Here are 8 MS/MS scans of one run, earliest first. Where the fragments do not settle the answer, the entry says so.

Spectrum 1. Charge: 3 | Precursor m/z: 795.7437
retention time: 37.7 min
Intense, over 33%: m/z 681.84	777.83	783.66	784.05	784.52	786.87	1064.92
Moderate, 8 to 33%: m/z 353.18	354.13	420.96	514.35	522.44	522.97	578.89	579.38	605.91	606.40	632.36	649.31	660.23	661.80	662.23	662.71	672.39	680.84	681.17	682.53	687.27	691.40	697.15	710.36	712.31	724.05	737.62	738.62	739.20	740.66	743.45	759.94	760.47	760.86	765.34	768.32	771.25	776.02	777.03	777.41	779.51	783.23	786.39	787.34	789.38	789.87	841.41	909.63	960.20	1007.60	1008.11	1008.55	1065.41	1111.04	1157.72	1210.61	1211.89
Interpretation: QQNPVHTQQLPDKC[Carbamidomethyl]YTLSVK selected as M+1 (fair, 75%) or none of these (speculative, 25%)
Assignments: 1064.92: y18^2+ | 605.91: y10^2+ | 787.34: b7-H2O | 1210.61: y10 | 1007.60: y17^2+ | 909.63: y15^2+ | 354.13: b3-NH3 | 353.18: b3-H2O or b6^2+ | 710.36: y6 | 662.23: y11^2+

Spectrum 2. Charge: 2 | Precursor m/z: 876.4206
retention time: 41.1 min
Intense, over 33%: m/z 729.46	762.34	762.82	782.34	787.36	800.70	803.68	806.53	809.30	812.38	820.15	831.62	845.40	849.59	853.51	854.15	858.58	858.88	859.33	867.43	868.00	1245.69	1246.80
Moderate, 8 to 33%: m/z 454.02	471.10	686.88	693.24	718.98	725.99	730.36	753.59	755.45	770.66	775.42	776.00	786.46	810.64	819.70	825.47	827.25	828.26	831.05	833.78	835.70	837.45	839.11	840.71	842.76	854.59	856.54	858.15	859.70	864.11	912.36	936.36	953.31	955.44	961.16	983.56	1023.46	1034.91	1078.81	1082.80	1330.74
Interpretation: TSC[Propionamide]GSPNYAAPEVISGK (tentative, 40%) or none of these (tentative, 60%)
Assignments: 867.43: parent-H2O^2+ | 729.46: y7 | 782.34: y15^2+ | 1245.69: y12 | 800.70: y8 | 1023.46: b10 | 730.36: y7 13C | 1330.74: b13-H2O

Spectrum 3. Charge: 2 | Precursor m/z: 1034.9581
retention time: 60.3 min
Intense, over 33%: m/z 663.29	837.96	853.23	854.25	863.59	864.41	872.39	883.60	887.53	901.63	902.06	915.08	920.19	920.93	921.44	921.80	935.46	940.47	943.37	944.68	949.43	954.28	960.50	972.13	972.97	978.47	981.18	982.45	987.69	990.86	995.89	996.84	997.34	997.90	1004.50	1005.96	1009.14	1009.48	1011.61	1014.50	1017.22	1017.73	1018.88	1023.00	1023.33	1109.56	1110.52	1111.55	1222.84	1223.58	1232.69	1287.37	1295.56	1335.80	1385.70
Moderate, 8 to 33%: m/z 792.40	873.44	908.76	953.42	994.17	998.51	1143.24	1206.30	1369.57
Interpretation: YYGGNEYIDMAETLC[Propionamide]QK (fair, 70%) or none of these (speculative, 30%)
Assignments: 863.59: y7 | 960.50: b8 | 1109.56: y9 | 1385.70: y11 | 663.29: y5 | 864.41: y7 13C | 792.40: y6

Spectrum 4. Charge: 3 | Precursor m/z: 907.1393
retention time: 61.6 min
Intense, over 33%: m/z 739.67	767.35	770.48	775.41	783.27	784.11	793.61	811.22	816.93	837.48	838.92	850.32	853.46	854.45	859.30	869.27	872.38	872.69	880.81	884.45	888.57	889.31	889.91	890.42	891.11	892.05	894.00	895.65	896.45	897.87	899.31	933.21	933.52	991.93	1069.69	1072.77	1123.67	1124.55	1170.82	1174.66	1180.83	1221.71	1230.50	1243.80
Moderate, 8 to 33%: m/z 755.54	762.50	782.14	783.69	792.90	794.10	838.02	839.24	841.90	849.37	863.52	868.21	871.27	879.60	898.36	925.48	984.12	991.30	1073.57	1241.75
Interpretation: GVRDIYDTDGSNAIATSEPLAVLVNK selected as M+1 (speculative, 30%) or none of these (fair, 70%)
Assignments: 853.46: y8 | 933.52: b18^2+ | 1170.82: y11 | 1123.67: b22^2+ | 770.48: y15^2+ | 854.45: y8 13C | 1069.69: y10 | 1241.75: y12

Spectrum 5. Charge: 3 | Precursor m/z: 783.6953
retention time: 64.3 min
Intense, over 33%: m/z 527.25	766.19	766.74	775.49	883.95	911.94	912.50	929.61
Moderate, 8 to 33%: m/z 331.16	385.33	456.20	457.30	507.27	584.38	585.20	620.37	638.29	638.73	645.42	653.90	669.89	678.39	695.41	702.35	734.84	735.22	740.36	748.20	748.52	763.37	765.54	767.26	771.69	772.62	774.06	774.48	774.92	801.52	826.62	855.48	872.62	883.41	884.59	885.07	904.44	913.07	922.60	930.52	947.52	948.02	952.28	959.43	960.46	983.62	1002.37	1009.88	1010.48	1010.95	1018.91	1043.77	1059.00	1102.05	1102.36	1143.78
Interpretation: [Acetyl]-AEAAAAGGGNVFDEGDTAAMAVSPK (tentative, 40%) or none of these (tentative, 60%)
Assignments: 911.94: y19^2+ | 527.25: b6 | 331.16: y3 | 456.20: b5 | 584.38: b7 | 960.46: b21^2+ | 883.41: y18^2+ or a11 | 774.48: y8 | 1102.05: b24^2+ | 947.52: y20^2+ | 385.33: b4 | 826.62: y16^2+

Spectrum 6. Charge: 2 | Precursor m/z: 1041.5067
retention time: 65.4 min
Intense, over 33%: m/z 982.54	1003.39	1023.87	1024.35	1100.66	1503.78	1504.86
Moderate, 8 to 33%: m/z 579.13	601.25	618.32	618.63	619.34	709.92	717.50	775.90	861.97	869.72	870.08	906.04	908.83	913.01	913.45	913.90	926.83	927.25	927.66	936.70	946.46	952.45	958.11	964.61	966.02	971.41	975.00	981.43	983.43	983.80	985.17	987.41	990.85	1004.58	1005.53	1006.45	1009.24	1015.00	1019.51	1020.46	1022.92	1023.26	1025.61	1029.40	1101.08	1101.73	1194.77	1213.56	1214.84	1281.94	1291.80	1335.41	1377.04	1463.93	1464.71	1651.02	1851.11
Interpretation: not identified

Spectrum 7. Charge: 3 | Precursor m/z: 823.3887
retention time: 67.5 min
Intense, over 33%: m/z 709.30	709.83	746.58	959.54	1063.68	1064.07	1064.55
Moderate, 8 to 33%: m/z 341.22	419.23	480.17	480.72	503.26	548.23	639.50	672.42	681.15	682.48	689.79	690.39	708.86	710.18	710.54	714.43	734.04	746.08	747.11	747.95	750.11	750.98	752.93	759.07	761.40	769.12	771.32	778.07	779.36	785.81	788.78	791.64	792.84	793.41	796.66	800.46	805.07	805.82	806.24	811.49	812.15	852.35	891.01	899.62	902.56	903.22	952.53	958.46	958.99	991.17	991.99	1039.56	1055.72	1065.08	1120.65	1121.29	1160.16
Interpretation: SAAEEALQSFSGVTMPNAEQ[Deamidated]PFR (fair, 75%) or SAAEEALQSFSGVTMPN[Deamidated]AEQPFR (speculative, 15%)
The peaks do not settle the modification site.
Assignments, taking the likeliest candidate: 959.54: y8 | 746.58: b15-H2O^2+ | 419.23: y3 | 800.46: b8 | 341.22: b4-H2O | 1055.72: y19^2+ | 672.42: b7 | 639.50: b13^2+ | 791.64: y14^2+ | 689.79: b14^2+ | 548.23: y4 | 991.17: y18^2+

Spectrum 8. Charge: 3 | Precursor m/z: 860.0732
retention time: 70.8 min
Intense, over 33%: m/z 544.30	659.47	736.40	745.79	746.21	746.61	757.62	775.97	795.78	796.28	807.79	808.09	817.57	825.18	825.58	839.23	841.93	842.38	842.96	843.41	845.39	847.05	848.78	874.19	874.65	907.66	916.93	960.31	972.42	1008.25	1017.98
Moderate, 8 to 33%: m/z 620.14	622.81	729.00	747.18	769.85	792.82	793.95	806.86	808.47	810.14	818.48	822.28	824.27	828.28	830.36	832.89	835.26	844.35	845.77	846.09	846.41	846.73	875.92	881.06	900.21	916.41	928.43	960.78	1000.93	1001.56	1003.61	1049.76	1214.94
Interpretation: EYFAEAITNMYKELGASDPSANR selected as M+1 (good, 90%)
Share of listed intensity explained: 19% | Order not fixed by the main ion series: E1-E13, P19-R23
Assignments: 796.28: b13^2+ | 960.31: b17^2+ | 544.30: y5 | 817.57: y8 | 659.47: y6 | 916.93: b16^2+ | 874.65: y9 | 818.48: y8 13C | 881.06: b15^2+

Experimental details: Taxonomy: Arabidopsis thaliana. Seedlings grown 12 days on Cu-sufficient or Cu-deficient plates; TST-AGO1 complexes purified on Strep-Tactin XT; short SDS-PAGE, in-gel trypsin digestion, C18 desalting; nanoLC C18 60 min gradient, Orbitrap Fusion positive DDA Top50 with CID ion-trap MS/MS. The sample: strain: Col-0; material: seedlings; time: 12 days growth; extract: Strep-Tactin affinity purification of TST-AGO1 complexes. Proteolysis was carried out with trypsin. Run on Orbitrap Fusion, fragmented with CID. Fragment m/z values are accurate only to about 0.5.